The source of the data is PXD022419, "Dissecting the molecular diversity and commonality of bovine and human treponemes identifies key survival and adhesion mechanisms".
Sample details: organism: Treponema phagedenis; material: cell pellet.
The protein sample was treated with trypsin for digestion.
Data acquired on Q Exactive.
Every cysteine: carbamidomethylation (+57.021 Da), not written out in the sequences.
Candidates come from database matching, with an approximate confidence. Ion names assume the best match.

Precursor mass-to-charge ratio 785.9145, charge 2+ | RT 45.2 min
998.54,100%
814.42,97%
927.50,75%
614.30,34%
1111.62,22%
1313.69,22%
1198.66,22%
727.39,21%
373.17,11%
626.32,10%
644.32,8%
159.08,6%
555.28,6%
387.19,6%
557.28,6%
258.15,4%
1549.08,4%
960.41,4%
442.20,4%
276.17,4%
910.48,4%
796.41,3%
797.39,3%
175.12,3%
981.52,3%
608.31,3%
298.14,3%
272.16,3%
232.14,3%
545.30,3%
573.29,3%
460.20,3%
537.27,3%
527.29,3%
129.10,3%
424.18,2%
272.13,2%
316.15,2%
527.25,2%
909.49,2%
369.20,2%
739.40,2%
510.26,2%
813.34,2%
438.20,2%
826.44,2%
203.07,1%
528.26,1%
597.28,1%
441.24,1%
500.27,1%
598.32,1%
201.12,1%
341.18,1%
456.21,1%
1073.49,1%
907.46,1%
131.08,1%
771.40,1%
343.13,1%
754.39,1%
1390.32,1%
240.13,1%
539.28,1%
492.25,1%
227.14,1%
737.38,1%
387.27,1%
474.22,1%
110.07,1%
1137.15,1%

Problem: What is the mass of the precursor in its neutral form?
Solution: (m/z − 1.00728) × 2 = 1569.814 Da.

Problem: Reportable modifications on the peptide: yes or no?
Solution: No modification to report.

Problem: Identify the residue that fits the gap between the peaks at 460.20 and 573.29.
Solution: Between the peaks lies a gap of 113.09, matching leucine or isoleucine (L/I), for which the residue mass is 113.08.

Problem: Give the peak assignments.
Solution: 110.07 -> Imm-H, 131.08 -> a2, 159.08 -> b2, 175.12 -> y1, 201.12 -> int SL, 203.07 -> int DS, 232.14 -> y2, 240.13 -> b3-H2O, 258.15 -> b3, 272.13 -> int GVD, 272.16 -> int SLA, 298.14 -> int DSL-H2O, 316.15 -> int DSL, 369.20 -> y3, 373.17 -> b4, 387.19 -> int DSLA, 442.20 -> b5-H2O, 460.20 -> b5, 545.30 -> a6, 555.28 -> b6-H2O, 557.28 -> y5, 573.29 -> b6, 597.28 -> y6-NH3, 614.30 -> y6, 626.32 -> b7-H2O, 644.32 -> b7, 727.39 -> y7, 739.40 -> b8-H2O, 796.41 -> y8-H2O, 797.39 -> y8-NH3, 814.42 -> y8, 909.49 -> y9-H2O, 910.48 -> y9-NH3, 927.50 -> y9, 981.52 -> y10-NH3, 998.54 -> y10, 1111.62 -> y11, 1198.66 -> y12, 1313.69 -> y13

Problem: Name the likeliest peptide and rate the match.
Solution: TGVDSLAISIGTSHGR (high, 99%)

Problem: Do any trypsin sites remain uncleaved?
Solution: Zero missed sites.

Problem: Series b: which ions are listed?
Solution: b2, b3, b4, b5, b6 and b7.